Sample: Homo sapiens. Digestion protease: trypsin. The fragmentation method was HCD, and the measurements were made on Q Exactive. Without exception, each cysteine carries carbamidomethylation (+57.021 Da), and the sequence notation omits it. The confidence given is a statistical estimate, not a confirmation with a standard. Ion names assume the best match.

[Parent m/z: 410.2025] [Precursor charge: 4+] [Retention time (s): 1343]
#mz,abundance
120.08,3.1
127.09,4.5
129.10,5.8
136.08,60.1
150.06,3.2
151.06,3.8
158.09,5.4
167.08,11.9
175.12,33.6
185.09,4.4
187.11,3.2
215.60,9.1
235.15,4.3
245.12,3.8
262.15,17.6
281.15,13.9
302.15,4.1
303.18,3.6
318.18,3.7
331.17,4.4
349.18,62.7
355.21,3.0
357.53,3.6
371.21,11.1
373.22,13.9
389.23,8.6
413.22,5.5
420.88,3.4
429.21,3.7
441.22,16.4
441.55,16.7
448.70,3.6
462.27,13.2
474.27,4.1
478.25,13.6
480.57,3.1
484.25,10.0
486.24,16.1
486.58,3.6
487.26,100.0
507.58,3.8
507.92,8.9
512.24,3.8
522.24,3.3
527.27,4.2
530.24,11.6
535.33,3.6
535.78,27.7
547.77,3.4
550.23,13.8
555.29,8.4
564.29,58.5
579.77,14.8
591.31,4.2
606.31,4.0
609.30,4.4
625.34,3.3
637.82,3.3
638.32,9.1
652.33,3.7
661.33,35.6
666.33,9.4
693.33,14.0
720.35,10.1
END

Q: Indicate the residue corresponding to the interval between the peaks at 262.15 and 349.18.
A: Gap of 87.03 observed, consistent with residue mass 87.03 for serine (S).

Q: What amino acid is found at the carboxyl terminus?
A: Arginine, symbol R.

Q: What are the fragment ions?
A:
* 175.12 = y1 +R
* 262.15 = y2 +S
* 349.18 = y3 +S
* 462.27 = y4 +L
* 591.31 = y5 +E
* 720.35 = y6 +E
* 487.26 = y8²⁺ +PR
* 535.78 = y9²⁺ +P
* 357.53 = y9³⁺
* 564.29 = y10²⁺ +G
* 637.82 = y11²⁺ +M(ox)
* 158.09 = y1-NH3
* 331.17 = y3-H2O
* 478.25 = y8-H2O²⁺
* 527.27 = y9-NH3²⁺
* 555.29 = y10-H2O²⁺
* 245.12 = b2-H2O
* 550.23 = b5-H2O
* 579.77 = b10-H2O²⁺
* 235.15 = a2
* 609.30 = PPREE internal
* 625.34 = PREEL internal
* 136.08 = imm. Y

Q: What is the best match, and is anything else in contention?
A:
1. VYTM(ox)GPPREELSSR [0.99]

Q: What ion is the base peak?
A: m/z 487.26 is y8²⁺: the last 8 residues (PREELSSR), charge 2+.